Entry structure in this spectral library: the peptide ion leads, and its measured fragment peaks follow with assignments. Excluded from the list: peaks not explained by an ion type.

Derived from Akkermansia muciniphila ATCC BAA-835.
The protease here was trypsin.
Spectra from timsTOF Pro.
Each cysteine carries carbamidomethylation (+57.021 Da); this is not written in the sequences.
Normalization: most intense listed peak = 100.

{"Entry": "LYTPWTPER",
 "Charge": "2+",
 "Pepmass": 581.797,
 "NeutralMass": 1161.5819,
 "moz": [249.160, 277.155, 284.138, 360.189, 378.199, 401.214, 434.719, 502.259, 516.249, 516.755, 670.333, 688.341, 744.361, 767.379, 785.391, 868.428, 886.435, 988.471, 1049.500],
 "h": [14, 14, 3, 1, 16, 4, 6, 17, 4, 5, 2, 18, 2, 7, 100, 13, 49, 1, 5],
 "label": ["a(2)", "b(2)", "PW internal", "b(3)-H2O", "b(3)", "y(3)", "y(7)-H2O^2+", "y(4)", "y(8)-H2O^2+", "y(8)-H2O^2+ isotope", "y(5)-H2O", "y(5)", "b(6)-H2O", "y(6)-H2O", "y(6)", "y(7)-H2O", "y(7)", "b(8)", "y(8)"]}
How sure: 99%

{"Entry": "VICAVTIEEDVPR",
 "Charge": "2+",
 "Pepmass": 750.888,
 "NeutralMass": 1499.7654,
 "moz": [204.080, 213.157, 232.074, 272.171, 274.120, 331.143, 345.157, 371.240, 373.188, 416.229, 432.189, 444.225, 486.269, 515.298, 543.292, 615.308, 626.332, 644.343, 726.338, 739.413, 744.348, 757.423, 857.431, 940.469, 958.479, 1057.548, 1128.590, 1130.531, 1270.601, 1288.616, 1401.699, 1500.760],
 "h": [2, 3, 4, 10, 4, 17, 7, 10, 41, 5, 4, 57, 7, 11, 32, 23, 12, 11, 2, 8, 66, 5, 37, 3, 100, 41, 18, 1, 10, 57, 11, 5],
 "label": ["CA-CO internal", "b(2)", "CA internal", "y(2)", "IC internal", "CAV internal", "ICA internal", "y(3)", "b(3)", "a(4)", "CAVT internal", "b(4)", "y(4)", "a(5)", "b(5)", "y(5)", "b(6)-H2O", "b(6)", "y(6)-H2O", "b(7)-H2O", "y(6)", "b(7)", "y(7)", "y(8)-H2O", "y(8)", "y(9)", "y(10)", "b(10)", "y(11)-H2O", "y(11)", "y(12)", "prec"]}
How sure: 99%

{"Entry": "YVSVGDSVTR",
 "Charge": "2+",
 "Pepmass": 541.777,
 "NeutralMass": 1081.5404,
 "moz": [235.145, 263.140, 332.160, 359.156, 431.228, 449.238, 462.267, 577.291, 617.286, 634.313, 733.380, 820.413, 901.477, 919.486],
 "h": [16, 8, 7, 3, 4, 1, 8, 7, 1, 49, 18, 100, 1, 2],
 "label": ["a(2)", "b(2)", "b(3)-H2O", "SVGD internal", "b(4)-H2O", "b(4)", "y(4)", "y(5)", "y(6)-NH3", "y(6)", "y(7)", "y(8)", "y(9)-H2O", "y(9)"]}
How sure: 99%